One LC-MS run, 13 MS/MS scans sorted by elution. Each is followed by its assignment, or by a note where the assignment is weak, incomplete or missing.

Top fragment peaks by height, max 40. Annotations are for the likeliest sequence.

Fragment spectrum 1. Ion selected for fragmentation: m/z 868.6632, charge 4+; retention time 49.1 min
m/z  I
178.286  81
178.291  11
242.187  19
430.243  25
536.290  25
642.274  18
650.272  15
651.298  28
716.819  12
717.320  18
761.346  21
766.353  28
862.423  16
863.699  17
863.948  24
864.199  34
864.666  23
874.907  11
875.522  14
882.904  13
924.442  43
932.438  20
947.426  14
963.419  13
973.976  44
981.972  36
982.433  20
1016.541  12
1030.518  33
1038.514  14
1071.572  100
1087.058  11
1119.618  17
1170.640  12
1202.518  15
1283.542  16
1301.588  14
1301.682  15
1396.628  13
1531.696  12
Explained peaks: 430.243 [y(4)] | 642.274 [b(10)²⁺] | 761.346 [y(7)] | 882.904 [y(15)²⁺] | 932.438 [y(16)²⁺] | 963.419 [y(8)] | 981.972 [y(17)²⁺] | 982.433 [b(8)] | 1038.514 [y(18)²⁺] | 1283.542 [b(10)] | 1396.628 [b(11)]
What it could be: {"LEHLC[Carbamidomethyl]EAEWDLLVVDEAHHLVW[Oxidation]SEDAPSR": "very low, 15%", "LEHLC[Carbamidomethyl]EAEW[Oxidation]DLLVVDEAHHLVWSEDAPSR": "very low, 10%", "anything else": "moderate, 75%"}
Too few site-determining ions to place the modification firmly.
Measured neutral mass: 3470.624 Da

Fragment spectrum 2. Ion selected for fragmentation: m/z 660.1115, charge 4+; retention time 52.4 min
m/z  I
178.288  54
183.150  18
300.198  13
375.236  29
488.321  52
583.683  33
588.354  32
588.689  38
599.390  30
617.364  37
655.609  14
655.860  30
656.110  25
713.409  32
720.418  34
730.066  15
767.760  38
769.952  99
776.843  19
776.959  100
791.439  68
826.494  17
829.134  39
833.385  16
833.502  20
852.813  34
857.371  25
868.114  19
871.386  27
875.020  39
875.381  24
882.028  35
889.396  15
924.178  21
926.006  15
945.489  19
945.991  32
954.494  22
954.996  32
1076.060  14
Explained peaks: 375.236 [y(3)] | 488.321 [y(4)] | 583.683 [y(15)³⁺] | 617.364 [y(5)] | 655.609 [precursor-H2O⁴⁺] | 655.860 [precursor-NH3⁴⁺] | 656.110 [precursor-NH3⁴⁺ 13C] | 713.409 [y(12)²⁺] | 769.952 [y(13)²⁺] | 826.494 [y(14)²⁺] | 871.386 [b(7)-H2O] | 875.020 [y(15)²⁺] | 889.396 [b(7)] | 945.489 [b(16)-H2O²⁺] | 945.991 [b(16)-H2O²⁺ 13C] | 954.494 [b(16)²⁺] | 954.996 [b(16)²⁺ 13C]
What it could be: {"E[Methyl]EKPEFDPILLRPVDDLELTVR": "very low, 10%", "EE[Methyl]KPEFDPILLRPVDDLELTVR": "very low, 10%", "EEKPE[Methyl]FDPILLRPVDDLELTVR": "very low, 10%", "anything else": "moderate, 70%"}
Too few site-determining ions to place the modification firmly.
Measured neutral mass: 2636.417 Da

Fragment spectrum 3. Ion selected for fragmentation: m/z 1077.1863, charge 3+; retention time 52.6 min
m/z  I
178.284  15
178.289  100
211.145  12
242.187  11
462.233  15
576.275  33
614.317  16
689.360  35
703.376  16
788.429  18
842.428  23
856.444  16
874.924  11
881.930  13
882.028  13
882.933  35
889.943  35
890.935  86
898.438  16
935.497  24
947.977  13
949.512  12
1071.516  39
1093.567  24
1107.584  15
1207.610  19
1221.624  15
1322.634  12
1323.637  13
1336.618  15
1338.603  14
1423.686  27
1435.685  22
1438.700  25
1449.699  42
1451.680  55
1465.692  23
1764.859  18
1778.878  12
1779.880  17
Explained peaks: nothing assigned
What it could be: unidentified
Measured neutral mass: 3228.537 Da

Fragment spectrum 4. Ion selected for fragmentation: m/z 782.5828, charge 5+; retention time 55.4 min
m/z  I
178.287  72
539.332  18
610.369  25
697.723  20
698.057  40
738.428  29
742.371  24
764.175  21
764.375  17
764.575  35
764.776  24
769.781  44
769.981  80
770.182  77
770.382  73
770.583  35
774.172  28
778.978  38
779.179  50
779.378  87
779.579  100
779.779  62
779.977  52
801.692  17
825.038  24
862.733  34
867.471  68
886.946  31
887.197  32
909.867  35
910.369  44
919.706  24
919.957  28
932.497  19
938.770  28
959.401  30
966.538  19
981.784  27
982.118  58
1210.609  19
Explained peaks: 539.332 [y(5)] | 610.369 [y(6)] | 697.723 [y(19)³⁺] | 698.057 [y(19)³⁺ 13C] | 738.428 [y(7)] | 769.781 [precursor-CH4SO⁵⁺] | 769.981 [precursor-CH4SO⁵⁺ 13C] | 770.182 [precursor-CH4SO⁵⁺ 13C2] | 770.382 [precursor-CH4SO⁵⁺ 13C3] | 778.978 [precursor-H2O⁵⁺] | 779.179 [precursor-NH3⁵⁺] | 779.378 [precursor-NH3⁵⁺ 13C] | 779.579 [precursor-NH3⁵⁺ 13C2] | 779.779 [precursor-NH3⁵⁺ 13C3] | 825.038 [b(21)³⁺] | 862.733 [b(22)³⁺] | 867.471 [y(8)] | 909.867 [b(15)²⁺] | 910.369 [b(15)²⁺ 13C] | 932.497 [y(17)²⁺] | 938.770 [b(24)³⁺] | 959.401 [b(16)²⁺] | 966.538 [y(9)] | 981.784 [b(25)³⁺] | 982.118 [b(25)³⁺ 13C] | 1210.609 [y(11)]
What it could be: {"MSM[Oxidation]GHEVVGHW[Dioxidation]FNEEVKENLALLDEVEQAAHALK": "very low, 20%", "M[Oxidation]SMGHEVVGHW[Dioxidation]FNEEVKENLALLDEVEQAAHALK": "very low, 15%", "anything else": "moderate, 65%"}
Too few site-determining ions to place the modification firmly.
Measured neutral mass: 3907.878 Da

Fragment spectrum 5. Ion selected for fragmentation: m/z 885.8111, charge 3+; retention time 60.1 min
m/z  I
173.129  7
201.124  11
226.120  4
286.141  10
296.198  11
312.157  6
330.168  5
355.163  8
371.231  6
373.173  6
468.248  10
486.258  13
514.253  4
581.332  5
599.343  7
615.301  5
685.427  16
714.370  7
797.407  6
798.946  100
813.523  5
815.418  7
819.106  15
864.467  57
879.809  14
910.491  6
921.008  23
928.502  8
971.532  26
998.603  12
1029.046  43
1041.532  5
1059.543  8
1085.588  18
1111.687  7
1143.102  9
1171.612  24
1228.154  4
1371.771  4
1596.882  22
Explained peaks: nothing assigned
What it could be: none found
Measured neutral mass: 2654.411 Da

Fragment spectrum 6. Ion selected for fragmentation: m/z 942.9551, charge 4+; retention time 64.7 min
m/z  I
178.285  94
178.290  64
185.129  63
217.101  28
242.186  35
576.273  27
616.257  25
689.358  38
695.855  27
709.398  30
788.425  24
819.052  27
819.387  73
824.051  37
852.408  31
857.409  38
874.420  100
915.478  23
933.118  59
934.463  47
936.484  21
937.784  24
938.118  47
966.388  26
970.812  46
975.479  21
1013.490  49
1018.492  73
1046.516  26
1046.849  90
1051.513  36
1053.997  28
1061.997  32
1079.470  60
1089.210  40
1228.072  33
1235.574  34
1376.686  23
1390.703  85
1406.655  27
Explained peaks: nothing assigned
What it could be: unidentified
Measured neutral mass: 3767.791 Da

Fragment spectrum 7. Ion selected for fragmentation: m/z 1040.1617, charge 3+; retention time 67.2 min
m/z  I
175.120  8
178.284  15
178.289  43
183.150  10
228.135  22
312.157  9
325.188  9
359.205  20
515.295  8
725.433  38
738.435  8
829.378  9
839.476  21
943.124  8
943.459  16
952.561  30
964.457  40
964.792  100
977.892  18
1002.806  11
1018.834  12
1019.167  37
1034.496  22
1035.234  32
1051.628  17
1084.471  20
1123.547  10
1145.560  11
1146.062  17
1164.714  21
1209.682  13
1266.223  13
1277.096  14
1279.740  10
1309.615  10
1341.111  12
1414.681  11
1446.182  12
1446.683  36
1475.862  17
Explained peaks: 175.120 [y(1)] | 228.135 [b(2)] | 312.157 [PVD internal] | 325.188 [b(3)] | 359.205 [y(3)] | 515.295 [y(5)] | 725.433 [y(7)] | 738.435 [y(14)²⁺] | 829.378 [b(7)] | 839.476 [y(8)] | 952.561 [y(9)] | 964.457 [y(26)³⁺] | 964.792 [y(26)³⁺ 13C] | 1018.834 [precursor-CH4SO³⁺] | 1019.167 [precursor-CH4SO³⁺ 13C] | 1034.496 [precursor-NH3³⁺] | 1051.628 [y(10)] | 1145.560 [y(21)²⁺] | 1146.062 [y(21)²⁺ 13C] | 1164.714 [y(11)] | 1279.740 [y(12)] | 1341.111 [y(24)²⁺] | 1446.182 [y(26)²⁺] | 1446.683 [y(26)²⁺ 13C] | 1475.862 [y(14)]
What it could be: {"INPIEDM[Oxidation]PYDENGTPVDIVLNPLGVPSR plus a calcium ion in place of two protons (+37.947 Da), site not determined": "high, 90%"}
Measured neutral mass: 3117.463 Da

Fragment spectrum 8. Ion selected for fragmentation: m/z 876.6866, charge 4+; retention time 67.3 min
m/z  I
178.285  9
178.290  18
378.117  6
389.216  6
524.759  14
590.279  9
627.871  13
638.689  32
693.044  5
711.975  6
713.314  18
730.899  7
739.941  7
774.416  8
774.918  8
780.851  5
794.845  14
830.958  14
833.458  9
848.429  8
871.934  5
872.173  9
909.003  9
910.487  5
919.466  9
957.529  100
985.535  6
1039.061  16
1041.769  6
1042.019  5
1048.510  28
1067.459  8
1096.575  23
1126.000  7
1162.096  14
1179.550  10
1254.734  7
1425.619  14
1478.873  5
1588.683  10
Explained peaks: 378.117 [MMD internal] | 524.759 [b(10)²⁺] | 590.279 [b(11)²⁺] | 638.689 [y(18)³⁺] | 693.044 [y(19)³⁺] | 713.314 [b(13)²⁺] | 730.899 [y(13)²⁺] | 774.416 [y(14)²⁺] | 774.918 [y(14)²⁺ 13C] | 794.845 [b(14)²⁺] | 830.958 [y(15)²⁺] | 848.429 [b(8)] | 871.934 [precursor-NH3⁴⁺] | 909.003 [y(17)²⁺] | 919.466 [b(9)] | 957.529 [y(18)²⁺] | 1039.061 [y(19)²⁺] | 1048.510 [b(10)] | 1096.575 [y(20)²⁺] | 1162.096 [y(21)²⁺] | 1179.550 [b(11)] | 1425.619 [b(13)] | 1588.683 [b(14)]
What it could be: {"DHPQVTGLAEMMDYPGVISGQNALLDKLDAFR with an M+2 precursor": "high, 90%"}
Bonds covered: 11 of 31 | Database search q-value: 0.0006 | Measured neutral mass: 3502.717 Da (M+2 peak)

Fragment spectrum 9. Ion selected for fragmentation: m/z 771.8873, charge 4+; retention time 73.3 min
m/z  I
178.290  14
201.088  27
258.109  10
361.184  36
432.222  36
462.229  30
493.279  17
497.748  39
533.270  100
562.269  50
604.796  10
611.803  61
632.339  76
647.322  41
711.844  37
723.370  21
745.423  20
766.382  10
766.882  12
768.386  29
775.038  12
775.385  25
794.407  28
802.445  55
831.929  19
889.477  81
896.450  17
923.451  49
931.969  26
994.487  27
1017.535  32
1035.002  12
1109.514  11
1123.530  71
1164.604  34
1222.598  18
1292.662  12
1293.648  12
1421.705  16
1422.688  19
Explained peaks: 201.088 [AE internal] | 258.109 [QE internal] | 361.184 [y(3)] | 432.222 [y(4)] | 462.229 [b(8)²⁺] | 493.279 [b(4)] | 497.748 [b(9)²⁺] | 533.270 [y(5)] | 562.269 [b(10)²⁺] | 611.803 [b(11)²⁺] | 632.339 [y(6)] | 647.322 [b(12)²⁺] | 711.844 [b(13)²⁺] | 723.370 [b(6)] | 745.423 [y(7)] | 766.382 [y(14)-H2O²⁺] | 766.882 [y(14)-H2O²⁺ 13C] | 768.386 [b(14)²⁺] | 775.385 [y(14)²⁺] | 794.407 [b(7)] | 802.445 [y(8)] | 831.929 [y(15)²⁺] | 889.477 [y(9)] | 896.450 [y(16)²⁺] | 923.451 [b(8)] | 931.969 [y(17)²⁺] | 994.487 [b(9)] | 1017.535 [y(10)] | 1123.530 [b(10)] | 1164.604 [y(11)] | 1222.598 [b(11)] | 1292.662 [y(12)] | 1293.648 [b(12)] | 1421.705 [y(13)] | 1422.688 [b(13)]
What it could be: {"HEIISE[Methyl]AEAEVAEIQEQFQSGLVTAGER": "moderate, 80%", "HE[Methyl]IISEAEAEVAEIQEQFQSGLVTAGER": "very low, 5%", "anything else": "very low, 15%"}
Too few site-determining ions to place the modification firmly.
Measured neutral mass: 3083.520 Da

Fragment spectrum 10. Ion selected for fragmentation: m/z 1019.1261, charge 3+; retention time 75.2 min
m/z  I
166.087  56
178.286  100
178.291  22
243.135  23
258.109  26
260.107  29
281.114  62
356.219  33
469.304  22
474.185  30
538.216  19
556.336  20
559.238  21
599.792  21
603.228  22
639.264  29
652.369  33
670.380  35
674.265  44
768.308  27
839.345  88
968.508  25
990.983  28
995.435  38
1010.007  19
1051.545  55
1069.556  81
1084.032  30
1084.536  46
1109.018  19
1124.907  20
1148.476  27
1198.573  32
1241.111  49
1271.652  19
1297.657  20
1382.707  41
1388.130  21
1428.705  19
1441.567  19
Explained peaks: 166.087 [y(1)] | 243.135 [b(2)] | 258.109 [NE[Methyl] internal] | 281.114 [y(2)] | 356.219 [b(3)] | 469.304 [b(4)] | 474.185 [TNE[Methyl]D internal] | 538.216 [y(4)] | 556.336 [b(5)] | 639.264 [y(5)] | 652.369 [b(6)-H2O] | 670.380 [b(6)] | 768.308 [y(6)] | 839.345 [y(7)] | 968.508 [b(9)] | 995.435 [y(9)] | 1051.545 [b(10)-H2O] | 1069.556 [b(10)] | 1428.705 [b(13)] | 1441.567 [y(13)]
What it could be: {"ELLLSNPNSTPDFSVDDSEGVAETNE[Methyl]DF": "high, 85%", "anything else": "very low, 15%"}
Bonds covered: 16 of 27 | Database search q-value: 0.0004 | Measured neutral mass: 3054.356 Da

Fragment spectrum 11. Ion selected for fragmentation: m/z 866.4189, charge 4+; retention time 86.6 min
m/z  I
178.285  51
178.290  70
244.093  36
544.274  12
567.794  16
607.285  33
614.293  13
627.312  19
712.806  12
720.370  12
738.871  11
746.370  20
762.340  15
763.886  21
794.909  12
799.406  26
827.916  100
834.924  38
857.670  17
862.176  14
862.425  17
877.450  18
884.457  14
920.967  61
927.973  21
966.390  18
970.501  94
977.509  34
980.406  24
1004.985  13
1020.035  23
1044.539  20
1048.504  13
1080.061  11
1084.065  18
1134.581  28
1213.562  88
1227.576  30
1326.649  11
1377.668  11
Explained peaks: nothing assigned
What it could be: no reliable match
Measured neutral mass: 3461.646 Da

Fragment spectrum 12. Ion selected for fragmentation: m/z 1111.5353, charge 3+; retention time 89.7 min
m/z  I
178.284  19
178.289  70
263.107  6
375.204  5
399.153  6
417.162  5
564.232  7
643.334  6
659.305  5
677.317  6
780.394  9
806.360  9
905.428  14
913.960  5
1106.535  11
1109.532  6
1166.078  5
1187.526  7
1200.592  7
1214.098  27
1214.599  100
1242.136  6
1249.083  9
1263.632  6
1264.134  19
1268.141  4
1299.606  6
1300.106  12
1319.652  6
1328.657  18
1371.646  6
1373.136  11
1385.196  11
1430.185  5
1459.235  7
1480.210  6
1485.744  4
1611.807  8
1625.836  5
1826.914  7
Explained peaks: nothing assigned
What it could be: unknown
Measured neutral mass: 3331.584 Da

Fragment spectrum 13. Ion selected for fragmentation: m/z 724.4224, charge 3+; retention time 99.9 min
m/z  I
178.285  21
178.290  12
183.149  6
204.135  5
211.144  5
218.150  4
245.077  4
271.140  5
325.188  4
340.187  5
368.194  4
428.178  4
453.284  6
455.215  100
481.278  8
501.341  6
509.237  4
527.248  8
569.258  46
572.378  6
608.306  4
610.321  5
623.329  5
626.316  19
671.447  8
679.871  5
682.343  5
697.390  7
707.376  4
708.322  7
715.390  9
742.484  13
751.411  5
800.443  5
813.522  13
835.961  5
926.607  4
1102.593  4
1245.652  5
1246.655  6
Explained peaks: nothing assigned
What it could be: none found
Measured neutral mass: 2170.245 Da

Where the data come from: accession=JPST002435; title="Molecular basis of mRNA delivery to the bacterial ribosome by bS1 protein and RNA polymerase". Sample: Escherichia coli. Proteins were proteolysed with trypsin. These are HCD spectra acquired on Orbitrap Fusion Lumos.